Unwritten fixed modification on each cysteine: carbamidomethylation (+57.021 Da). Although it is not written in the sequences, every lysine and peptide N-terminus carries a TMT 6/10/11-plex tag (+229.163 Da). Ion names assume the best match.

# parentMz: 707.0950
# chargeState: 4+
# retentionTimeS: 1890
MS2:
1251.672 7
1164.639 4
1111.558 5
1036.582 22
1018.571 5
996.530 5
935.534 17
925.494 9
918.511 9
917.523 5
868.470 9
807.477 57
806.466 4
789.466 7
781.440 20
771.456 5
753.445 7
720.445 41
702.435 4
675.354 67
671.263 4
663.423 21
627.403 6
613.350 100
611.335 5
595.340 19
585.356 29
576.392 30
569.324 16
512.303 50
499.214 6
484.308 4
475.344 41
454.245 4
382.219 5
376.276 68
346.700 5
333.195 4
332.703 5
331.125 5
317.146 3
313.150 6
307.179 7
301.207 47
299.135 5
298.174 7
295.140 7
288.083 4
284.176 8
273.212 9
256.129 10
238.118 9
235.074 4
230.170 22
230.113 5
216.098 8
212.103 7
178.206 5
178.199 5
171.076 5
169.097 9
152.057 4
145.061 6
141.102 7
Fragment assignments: 613.350 (b(4)) | 376.276 (y(1)) | 807.477 (y(6)) | 512.303 (b(3)) | 301.207 (b(1)) | 720.445 (y(5)) | 475.344 (y(2)) | 576.392 (y(3)) | 585.356 (a(4)) | 230.170 (cleaved tag) | 1036.582 (y(8)) | 663.423 (y(4)) | 781.440 (b(6)) | 595.340 (b(4)-H2O) | 935.534 (y(7)) | 256.129 (PAS internal) | 169.097 (PA internal) | 868.470 (b(7)) | 273.212 (a(1)) | 925.494 (b(8)) | 238.118 (PAS-H2O internal) | 918.511 (y(7)-NH3) | 216.098 (NT internal) | 753.445 (a(6)) | 295.140 (PNT-H2O internal) | 1251.672 (y(10)) | 141.102 (PA-CO internal) | 789.466 (y(6)-H2O) | 212.103 (PN internal) | 313.150 (PNT internal) | 499.214 (PASGAN[Deamidated] internal) | 145.061 (SG internal) | 917.523 (y(7)-H2O) | 331.125 (SGAN[Deamidated] internal) | 1018.571 (y(8)-H2O) | 230.113 (QT internal) | 996.530 (b(9)) | 1111.558 (b(10)) | 299.135 (SQT-H2O internal) | 702.435 (y(5)-H2O) | 288.083 (N[Deamidated]GD internal) | 1164.639 (y(9)) | 235.074 (SM[Oxidation] internal) | 484.308 (a(3)) | 317.146 (SQT internal)
Top hit: APNTPASGAN[Deamidated]GDGSM[Oxidation]SQTQSGSTVK 0.98
Modified residues: deamidation on N10 and oxidation on M15
Elemental formula: C108[13C]8H191N31[15N]2O46S
Explained intensity: 82%
Bonds covered: 18 of 24
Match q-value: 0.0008
Protein match: Protease 1 (P15636)
Measured neutral mass: 2824.351 Da
Stretches of unproven order: P2-N3, P5-A6, G11-M15

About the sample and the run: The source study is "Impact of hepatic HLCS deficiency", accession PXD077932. Sample origin: Mus musculus. Sample conditions: run type: fraction series; material: liver; genotype: Hlcs floxed; time: 24 h fasted; tmt mix: eGFP-injected control and iCre-injected Hlcs liver knockout; fraction: 18. Enzyme used for proteolysis: trypsin. Instrument and fragmentation method: Orbitrap Fusion Lumos, HCD.